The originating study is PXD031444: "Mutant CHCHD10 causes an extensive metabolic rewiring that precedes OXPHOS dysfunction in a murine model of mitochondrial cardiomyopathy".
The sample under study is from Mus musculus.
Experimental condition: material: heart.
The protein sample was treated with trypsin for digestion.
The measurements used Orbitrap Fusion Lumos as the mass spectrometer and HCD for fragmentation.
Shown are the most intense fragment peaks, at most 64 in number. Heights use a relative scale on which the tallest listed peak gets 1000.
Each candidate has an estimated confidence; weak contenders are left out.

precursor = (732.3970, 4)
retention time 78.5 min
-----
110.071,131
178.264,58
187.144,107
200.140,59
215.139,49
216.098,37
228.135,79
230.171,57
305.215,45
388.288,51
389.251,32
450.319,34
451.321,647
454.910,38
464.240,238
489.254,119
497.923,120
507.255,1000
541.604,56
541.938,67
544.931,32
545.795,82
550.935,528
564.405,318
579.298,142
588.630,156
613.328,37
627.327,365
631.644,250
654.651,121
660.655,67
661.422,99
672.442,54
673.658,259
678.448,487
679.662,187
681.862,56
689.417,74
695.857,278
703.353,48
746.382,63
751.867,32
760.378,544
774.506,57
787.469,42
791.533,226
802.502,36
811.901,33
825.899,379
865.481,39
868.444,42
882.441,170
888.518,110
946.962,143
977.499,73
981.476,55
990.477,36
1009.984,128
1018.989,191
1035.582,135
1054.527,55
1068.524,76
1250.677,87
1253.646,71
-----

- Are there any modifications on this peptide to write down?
  Yes (a TMTpro tag on the N-terminus and a TMTpro tag on K20).

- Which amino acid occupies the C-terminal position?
  It is lysine (K).

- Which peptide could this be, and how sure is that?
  {"(+304.21)-TREGNDLYHEMIESGVINLK(+304.21)": 0.99}

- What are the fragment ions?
  Imm-H 110.071
int. IN-CO 200.140
int. IN 228.135
cleaved tag 305.215
y1 451.321
b9+++ 464.240
b6++ 489.254
b10+++ 507.255
b7++ 545.795
b11+++ 550.935
y2 564.405
b12+++ 588.630
b8++ 627.327
b13+++ 631.644
b14+++ 660.655
y3-NH3 661.422
y3 678.448
b15+++ 679.662
b9++ 695.857
b10-NH3++ 751.867
b10++ 760.378
y4-NH3 774.506
y4 791.533
b11++ 825.899
b12++ 882.441
b13++ 946.962
b6 977.499
b14-H2O++ 981.476
b14++ 990.477
b15-H2O++ 1009.984
b15++ 1018.989
b16++ 1068.524
b8 1253.646

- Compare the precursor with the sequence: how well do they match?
  m/z (calc) = 732.3952; error = +2.5 ppm.